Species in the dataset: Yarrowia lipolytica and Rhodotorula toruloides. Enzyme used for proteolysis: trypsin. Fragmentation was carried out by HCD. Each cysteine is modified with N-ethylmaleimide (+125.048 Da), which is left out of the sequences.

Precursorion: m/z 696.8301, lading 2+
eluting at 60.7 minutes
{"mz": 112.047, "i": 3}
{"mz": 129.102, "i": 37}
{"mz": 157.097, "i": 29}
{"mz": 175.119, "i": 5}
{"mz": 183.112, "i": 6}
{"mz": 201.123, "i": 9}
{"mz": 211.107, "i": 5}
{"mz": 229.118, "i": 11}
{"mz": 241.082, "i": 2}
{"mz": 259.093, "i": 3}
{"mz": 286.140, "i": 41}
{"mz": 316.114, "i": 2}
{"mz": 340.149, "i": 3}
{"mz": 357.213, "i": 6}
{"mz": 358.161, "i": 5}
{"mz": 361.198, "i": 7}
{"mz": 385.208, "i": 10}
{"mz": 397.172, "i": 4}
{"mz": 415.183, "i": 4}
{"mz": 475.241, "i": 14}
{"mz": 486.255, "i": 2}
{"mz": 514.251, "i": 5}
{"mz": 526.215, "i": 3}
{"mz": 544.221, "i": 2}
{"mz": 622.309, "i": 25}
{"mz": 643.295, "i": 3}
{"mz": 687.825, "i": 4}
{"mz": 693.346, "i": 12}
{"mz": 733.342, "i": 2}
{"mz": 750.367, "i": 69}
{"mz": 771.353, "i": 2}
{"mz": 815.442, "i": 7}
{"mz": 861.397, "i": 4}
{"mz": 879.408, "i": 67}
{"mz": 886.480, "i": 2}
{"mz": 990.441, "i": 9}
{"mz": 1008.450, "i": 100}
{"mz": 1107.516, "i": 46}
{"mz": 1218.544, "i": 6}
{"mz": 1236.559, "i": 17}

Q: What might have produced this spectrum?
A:
  GVEVEEGAFNWR: 99%

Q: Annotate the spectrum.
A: 129.102 = a(2); 157.097 = b(2); 175.119 = y(1); 201.123 = VE-CO internal; 211.107 = VE-H2O internal; 229.118 = VE internal; 241.082 = EE-H2O internal; 259.093 = EE internal; 286.140 = b(3); 316.114 = EEG internal; 340.149 = EVE-H2O internal; 357.213 = a(4); 358.161 = EVE internal; 361.198 = y(2); 385.208 = b(4); 415.183 = VEEG internal; 475.241 = y(3); 486.255 = a(5); 514.251 = b(5); 622.309 = y(4); 643.295 = b(6); 687.825 = prec-H2O++; 693.346 = y(5); 733.342 = y(6)-NH3; 750.367 = y(6); 771.353 = b(8); 861.397 = y(7)-H2O; 879.408 = y(7); 990.441 = y(8)-H2O; 1008.450 = y(8); 1107.516 = y(9); 1218.544 = b(11); 1236.559 = y(10)

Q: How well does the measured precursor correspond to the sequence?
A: Theory gives m/z 696.8308; the error is then -1.0 ppm.